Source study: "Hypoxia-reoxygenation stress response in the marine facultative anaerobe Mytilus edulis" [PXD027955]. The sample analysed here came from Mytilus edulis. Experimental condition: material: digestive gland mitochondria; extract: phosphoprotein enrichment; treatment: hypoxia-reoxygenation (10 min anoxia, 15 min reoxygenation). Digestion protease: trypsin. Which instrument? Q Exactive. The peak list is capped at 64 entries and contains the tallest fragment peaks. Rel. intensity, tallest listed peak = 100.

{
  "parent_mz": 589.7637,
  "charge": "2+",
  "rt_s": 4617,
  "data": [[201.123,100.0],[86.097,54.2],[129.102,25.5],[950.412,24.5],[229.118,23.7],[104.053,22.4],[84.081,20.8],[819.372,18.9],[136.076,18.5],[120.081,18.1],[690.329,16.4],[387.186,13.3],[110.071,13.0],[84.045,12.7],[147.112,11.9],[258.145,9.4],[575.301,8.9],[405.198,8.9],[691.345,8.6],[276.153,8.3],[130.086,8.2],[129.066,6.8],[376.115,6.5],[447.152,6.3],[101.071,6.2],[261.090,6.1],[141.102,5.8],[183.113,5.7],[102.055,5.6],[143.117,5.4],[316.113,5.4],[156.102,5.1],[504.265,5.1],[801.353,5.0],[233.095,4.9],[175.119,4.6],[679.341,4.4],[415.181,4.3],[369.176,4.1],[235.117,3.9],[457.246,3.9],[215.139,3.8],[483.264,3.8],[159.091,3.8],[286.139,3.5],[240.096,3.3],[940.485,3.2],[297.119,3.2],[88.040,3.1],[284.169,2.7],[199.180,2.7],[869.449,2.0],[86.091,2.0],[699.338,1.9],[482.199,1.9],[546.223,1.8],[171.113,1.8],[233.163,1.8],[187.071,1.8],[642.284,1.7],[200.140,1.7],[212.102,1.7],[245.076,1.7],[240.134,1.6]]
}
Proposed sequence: DIMEDAVEEK (99%)
Monoisotopic mass: 1177.5173 Da; Residues the ladder does not order: D1-I2
Ions assigned: 84.045 = E-H2O immonium, 84.081 = K-NH3 immonium, 86.097 = L/I immonium, 88.040 = a1+, 102.055 = E immonium, 104.053 = M immonium, 129.102 = y1-H2O+, 130.086 = y1-NH3+, 143.117 = AV-CO internal, 147.112 = y1+, 171.113 = AV internal, 187.071 = DA internal, 201.123 = a2+, 229.118 = b2+, 233.095 = ME-CO internal, 245.076 = ED internal, 258.145 = y2-H2O+, 261.090 = ME internal, 276.153 = y2+, 286.139 = DAV internal, 316.113 = EDA internal, 376.115 = MED internal, 387.186 = y3-H2O+, 405.198 = y3+, 415.181 = EDAV internal, 447.152 = MEDA internal, 504.265 = y4+, 575.301 = y5+, 690.329 = y6+, 819.372 = y7+, 950.412 = y8+